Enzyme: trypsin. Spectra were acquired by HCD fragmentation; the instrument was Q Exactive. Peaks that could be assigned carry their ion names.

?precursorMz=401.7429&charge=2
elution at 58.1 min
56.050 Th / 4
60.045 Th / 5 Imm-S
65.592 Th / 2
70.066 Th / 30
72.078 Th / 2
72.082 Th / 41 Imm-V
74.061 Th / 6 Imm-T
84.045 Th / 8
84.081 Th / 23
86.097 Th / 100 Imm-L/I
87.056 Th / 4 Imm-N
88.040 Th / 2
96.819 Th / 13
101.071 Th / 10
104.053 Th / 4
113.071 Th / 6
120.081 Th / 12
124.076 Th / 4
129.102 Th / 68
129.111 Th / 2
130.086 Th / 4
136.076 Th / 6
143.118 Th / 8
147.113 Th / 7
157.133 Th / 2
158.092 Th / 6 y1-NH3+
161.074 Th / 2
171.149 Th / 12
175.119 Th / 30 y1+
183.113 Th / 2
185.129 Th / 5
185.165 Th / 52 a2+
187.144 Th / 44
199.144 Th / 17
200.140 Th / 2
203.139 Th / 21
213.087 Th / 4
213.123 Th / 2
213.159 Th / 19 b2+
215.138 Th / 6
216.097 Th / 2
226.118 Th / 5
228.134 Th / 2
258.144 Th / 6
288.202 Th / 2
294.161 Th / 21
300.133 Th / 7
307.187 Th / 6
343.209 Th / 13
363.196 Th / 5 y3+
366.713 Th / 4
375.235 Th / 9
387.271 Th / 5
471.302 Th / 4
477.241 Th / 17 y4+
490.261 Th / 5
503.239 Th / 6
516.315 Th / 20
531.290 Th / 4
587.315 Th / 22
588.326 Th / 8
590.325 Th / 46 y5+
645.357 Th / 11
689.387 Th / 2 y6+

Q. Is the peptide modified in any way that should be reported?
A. No, none.

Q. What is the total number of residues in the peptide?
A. 7 amino acid residues.

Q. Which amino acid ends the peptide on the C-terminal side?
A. It is arginine (R).

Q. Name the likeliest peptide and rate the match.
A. LVINSTR [very high]